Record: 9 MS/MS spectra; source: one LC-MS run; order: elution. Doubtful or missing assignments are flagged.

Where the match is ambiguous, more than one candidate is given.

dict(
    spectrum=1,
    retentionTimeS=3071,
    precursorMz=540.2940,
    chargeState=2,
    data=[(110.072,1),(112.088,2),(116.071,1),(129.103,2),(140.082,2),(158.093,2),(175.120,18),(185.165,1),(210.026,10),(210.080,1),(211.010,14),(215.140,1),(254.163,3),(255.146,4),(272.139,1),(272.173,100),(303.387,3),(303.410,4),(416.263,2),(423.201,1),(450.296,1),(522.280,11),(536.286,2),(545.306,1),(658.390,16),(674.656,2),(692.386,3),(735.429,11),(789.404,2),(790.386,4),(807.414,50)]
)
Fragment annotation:
  175.120 y1 +R
  272.173 y2 +P
  423.201 b4
  536.286 b5 +I
  692.386 b6 +R
  807.414 b7 +D
  158.093 y1-NH3
  254.163 y2-H2O
  255.146 y2-NH3
  789.404 b7-H2O
  790.386 b7-NH3
  272.139 internal RD
  522.280 internal DHIR
  110.072 imm. H
  112.088 imm. R-NH3
Shortlist: {"GIDHIRDPR isolated at M+1": "99%"}
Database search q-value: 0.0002

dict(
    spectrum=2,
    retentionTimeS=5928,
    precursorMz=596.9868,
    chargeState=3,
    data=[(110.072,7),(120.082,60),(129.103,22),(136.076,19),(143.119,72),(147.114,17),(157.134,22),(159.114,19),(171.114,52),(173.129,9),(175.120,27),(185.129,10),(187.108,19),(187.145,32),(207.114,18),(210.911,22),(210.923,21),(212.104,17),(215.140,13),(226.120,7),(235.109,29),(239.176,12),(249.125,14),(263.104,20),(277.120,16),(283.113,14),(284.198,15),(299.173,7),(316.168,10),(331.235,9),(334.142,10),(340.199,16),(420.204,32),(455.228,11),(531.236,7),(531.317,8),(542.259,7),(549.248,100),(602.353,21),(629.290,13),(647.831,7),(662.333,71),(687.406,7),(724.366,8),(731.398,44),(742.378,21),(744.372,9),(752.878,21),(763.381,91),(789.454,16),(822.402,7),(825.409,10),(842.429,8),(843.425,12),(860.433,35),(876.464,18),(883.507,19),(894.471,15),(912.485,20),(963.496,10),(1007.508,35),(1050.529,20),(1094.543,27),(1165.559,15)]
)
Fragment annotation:
  175.120 y1 +R
  420.204 y3 +NM
  549.248 y4 +E
  662.333 y5 +I
  763.381 y6 +T
  876.464 y7 +L
  963.496 y8 +S
  1050.529 y9 +S
  1165.559 y10 +D
  752.878 y13++ +PNK
  171.114 b2 +GI
  284.198 b3 +L
  912.485 b9
  531.236 y4-H2O
  744.372 y13-NH3++
  894.471 b9-H2O
  143.119 a2
  187.145 internal LT-CO
  212.104 internal PN
  215.140 internal LT
  340.199 internal PNK
  455.228 internal PNKD
  542.259 internal PNKDS
  629.290 internal PNKDSS
Shortlist: {"GILPNKDSSLTIENMR isolated at M+1": "99%"}
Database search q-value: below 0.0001

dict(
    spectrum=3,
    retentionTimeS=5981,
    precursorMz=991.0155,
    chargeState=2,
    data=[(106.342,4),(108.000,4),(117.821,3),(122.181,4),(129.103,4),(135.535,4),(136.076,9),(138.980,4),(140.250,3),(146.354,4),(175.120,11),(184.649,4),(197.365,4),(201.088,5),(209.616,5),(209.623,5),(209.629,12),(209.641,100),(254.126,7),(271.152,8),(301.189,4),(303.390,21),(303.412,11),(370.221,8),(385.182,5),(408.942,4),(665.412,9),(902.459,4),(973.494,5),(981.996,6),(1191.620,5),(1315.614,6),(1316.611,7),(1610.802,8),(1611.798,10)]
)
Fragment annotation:
  175.120 y1 +R
  1315.614 y11
  1610.802 y14 +PVV
  271.152 b2 +NR
  370.221 b3 +V
  665.412 b6 +PVV
  254.126 b2-NH3
  981.996 prec-NH3++
  136.076 imm. Y
  1316.611 y11 isotope
  1611.798 y14 isotope
Shortlist: {"NRVPVVPSAC[+57.0215]FVNTYTR isolated at M+1": "85%"}
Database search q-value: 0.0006

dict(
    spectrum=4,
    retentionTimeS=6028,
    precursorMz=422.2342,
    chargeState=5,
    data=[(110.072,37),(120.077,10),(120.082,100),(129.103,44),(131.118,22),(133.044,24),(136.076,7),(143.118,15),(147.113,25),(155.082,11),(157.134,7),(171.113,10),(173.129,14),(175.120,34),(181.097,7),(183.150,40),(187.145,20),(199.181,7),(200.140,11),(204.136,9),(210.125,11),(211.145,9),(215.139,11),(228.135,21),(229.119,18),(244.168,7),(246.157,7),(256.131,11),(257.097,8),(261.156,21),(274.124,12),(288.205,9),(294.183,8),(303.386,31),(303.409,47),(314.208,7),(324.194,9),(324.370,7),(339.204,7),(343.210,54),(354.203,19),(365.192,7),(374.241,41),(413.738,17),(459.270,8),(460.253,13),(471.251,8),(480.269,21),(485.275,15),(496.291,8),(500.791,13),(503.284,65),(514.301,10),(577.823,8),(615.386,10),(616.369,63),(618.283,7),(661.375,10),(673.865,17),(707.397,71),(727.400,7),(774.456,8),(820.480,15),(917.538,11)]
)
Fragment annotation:
  175.120 y1 +R
  246.157 y2 +A
  343.210 y3 +P
  480.269 y4 +H
  707.397 y7 +GGL
  354.203 y7++
  820.480 y8 +I
  917.538 y9 +P
  459.270 y9++
  200.140 b2 +AK
  514.301 b5 +LNS
  661.375 b6 +F
  774.456 b7 +I
  500.791 y10-H2O++
  577.823 y12-H2O++
  496.291 b5-H2O
  228.135 internal IGG
  256.131 internal PGT
  365.192 internal GGLH
  110.072 imm. H
  120.082 imm. F
  133.044 imm. C(cam)
Shortlist: {"AKLNSFIC[+57.0215]PGTPIGGLHPAR isolated at M+1": "99%"}
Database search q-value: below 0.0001

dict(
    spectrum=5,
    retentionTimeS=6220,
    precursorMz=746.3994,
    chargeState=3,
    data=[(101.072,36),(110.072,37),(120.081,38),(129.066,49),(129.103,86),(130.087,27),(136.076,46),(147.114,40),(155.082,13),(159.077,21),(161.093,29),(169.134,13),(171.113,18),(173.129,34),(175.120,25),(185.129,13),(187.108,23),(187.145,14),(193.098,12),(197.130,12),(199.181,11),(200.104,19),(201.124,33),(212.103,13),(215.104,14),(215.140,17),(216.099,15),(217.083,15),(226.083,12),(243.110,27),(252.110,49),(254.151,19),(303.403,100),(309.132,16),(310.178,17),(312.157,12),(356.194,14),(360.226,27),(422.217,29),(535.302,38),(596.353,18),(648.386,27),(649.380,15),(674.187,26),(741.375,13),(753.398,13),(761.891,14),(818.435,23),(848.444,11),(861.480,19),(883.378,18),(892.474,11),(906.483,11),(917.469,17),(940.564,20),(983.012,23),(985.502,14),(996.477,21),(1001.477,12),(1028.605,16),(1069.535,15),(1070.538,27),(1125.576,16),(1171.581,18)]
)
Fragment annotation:
  147.114 y1 +K
  360.226 y4 +GGV
  596.353 y6 +HV
  356.194 y7++ +D
  848.444 y8 +H
  985.502 y9 +H
  1171.581 y10 +W
  761.891 y13++ +LTH
  818.435 y14++ +L
  983.012 y17++ +DTI
  159.077 b2 +AS
  129.103 y1-H2O
  130.087 y1-NH3
  254.151 b3-H2O
  110.072 imm. H
Shortlist: {"ASIDTILLTHWHHDHVGGVK isolated at M+1": "99%"}
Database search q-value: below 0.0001

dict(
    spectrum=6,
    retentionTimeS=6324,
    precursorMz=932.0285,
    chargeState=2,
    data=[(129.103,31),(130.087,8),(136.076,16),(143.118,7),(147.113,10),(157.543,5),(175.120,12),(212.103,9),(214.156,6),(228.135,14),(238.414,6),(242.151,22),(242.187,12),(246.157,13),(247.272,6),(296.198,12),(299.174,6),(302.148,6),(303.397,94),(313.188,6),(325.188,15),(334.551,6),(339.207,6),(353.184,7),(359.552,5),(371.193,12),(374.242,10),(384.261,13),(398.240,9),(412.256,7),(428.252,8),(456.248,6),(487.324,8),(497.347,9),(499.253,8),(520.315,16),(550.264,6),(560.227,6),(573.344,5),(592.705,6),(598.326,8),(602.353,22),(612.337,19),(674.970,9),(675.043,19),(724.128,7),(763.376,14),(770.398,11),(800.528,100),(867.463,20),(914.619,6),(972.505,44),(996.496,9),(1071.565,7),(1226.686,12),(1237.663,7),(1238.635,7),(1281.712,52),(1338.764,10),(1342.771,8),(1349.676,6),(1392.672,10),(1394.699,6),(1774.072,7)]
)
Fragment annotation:
  147.113 y1 +K
  520.315 y4 +PYL
  867.463 y7 +PYS
  242.187 b2 +LK
  384.261 b4 +AA
  497.347 b5 +I
  129.103 y1-H2O
  130.087 y1-NH3
  296.198 b3-NH3
  136.076 imm. Y
Shortlist: {"LKAAIQIQEPYSPYLK isolated at M+1": "70%", "LKAAIQIQ[+0.9840]EPYSPYLK": "25%"}
Either deamidation, or the instrument picked a heavier isotope.

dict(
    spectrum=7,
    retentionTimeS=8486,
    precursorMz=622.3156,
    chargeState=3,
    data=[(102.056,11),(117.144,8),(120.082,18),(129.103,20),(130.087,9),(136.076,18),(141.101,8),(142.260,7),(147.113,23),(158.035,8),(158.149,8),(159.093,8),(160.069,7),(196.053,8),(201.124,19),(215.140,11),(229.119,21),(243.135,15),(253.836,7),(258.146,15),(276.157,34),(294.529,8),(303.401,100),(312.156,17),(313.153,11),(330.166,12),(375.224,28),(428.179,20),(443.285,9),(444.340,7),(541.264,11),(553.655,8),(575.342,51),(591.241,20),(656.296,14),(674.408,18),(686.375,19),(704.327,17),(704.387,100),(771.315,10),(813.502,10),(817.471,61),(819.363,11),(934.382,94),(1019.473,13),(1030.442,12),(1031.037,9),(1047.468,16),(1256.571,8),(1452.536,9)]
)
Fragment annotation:
  147.113 y1 +K
  276.157 y2 +E
  375.224 y3 +V
  575.342 y5 +SI
  704.387 y6 +E
  817.471 y7 +L
  591.241 b5
  704.327 b6 +I
  819.363 b7 +D
  934.382 b8 +D
  1047.468 b9 +L
  129.103 y1-H2O
  130.087 y1-NH3
  258.146 y2-H2O
  686.375 y6-H2O
  1030.442 b9-NH3
  1019.473 a9
  201.124 internal SI
  215.140 internal LE-CO
  229.119 internal DI
  243.135 internal LE
  312.156 internal TDI-H2O
  313.153 internal PNT
  330.166 internal TDI
  428.179 internal PNTD
  541.264 internal PNTDI
  656.296 internal PNTDID
  102.056 imm. E
  136.076 imm. Y
Shortlist: {"YPNTDIDDLLESIVEK isolated at M+1": "98%"}
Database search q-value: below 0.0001

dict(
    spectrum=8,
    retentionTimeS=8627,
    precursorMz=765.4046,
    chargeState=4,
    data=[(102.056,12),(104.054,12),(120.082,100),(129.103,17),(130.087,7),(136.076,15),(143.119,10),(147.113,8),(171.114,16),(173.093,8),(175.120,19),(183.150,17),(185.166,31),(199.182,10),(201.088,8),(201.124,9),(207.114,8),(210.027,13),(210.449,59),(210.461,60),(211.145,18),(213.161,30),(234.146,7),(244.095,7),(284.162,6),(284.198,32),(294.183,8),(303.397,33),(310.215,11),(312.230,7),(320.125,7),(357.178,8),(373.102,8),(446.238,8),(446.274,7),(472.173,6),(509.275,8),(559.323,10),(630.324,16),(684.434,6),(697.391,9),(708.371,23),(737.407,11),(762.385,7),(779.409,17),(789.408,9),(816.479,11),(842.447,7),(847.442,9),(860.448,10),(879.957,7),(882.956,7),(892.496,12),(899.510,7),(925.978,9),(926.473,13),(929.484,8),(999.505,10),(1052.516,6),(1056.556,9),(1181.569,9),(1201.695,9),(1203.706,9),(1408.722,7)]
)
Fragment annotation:
  175.120 y1 +R
  630.324 y5
  1052.516 y8 +MYK
  1181.569 y9 +E
  925.978 y16++
  999.505 y17++ +F
  171.114 b2 +GL
  284.198 b3 +I
  143.119 a2
  357.178 internal AGLD
  102.056 imm. E
  104.054 imm. M
  120.082 imm. F
  136.076 imm. Y
  926.473 y16++ isotope
Shortlist: {"GLILTSSSSTIFSAGLDILEMYKPDKDR isolated at M+1": "90%"}
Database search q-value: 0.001

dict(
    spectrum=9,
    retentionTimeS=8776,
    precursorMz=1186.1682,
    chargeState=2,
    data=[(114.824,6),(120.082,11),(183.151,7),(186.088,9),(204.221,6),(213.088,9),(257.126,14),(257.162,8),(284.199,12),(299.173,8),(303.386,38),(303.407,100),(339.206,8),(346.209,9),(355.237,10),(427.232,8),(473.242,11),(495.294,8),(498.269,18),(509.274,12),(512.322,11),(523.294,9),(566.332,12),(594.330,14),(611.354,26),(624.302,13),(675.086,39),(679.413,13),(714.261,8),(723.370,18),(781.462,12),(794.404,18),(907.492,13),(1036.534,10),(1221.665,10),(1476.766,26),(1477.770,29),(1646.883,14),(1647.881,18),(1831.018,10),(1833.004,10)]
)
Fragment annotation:
  346.209 y3 +AQK
  509.274 y4 +Y
  624.302 y5 +D
  723.370 y6 +V
  794.404 y7 +A
  907.492 y8 +L
  1036.534 y9 +E
  1476.766 y14
  1646.883 y16 +GI
  1831.018 y18 +AL
  284.199 b3 +IGI
  355.237 b4 +A
  611.354 b7 +GQA
  781.462 b9 +LG
  257.162 y2-H2O
  523.294 b6-NH3
  594.330 b7-NH3
  257.126 internal AGQ
  299.173 internal IGQ
  1477.770 y14 isotope
  1647.881 y16 isotope
Shortlist: {"IGIAGQALGIGQAALELAVDYAQK isolated at M+1": "99%"}
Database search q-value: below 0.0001

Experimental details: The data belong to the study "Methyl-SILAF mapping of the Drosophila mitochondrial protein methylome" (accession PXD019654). Sample from Drosophila melanogaster. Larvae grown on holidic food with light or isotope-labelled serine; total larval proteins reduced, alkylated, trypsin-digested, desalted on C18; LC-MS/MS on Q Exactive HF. Cleavage enzyme: trypsin. Peptide fragmentation: HCD.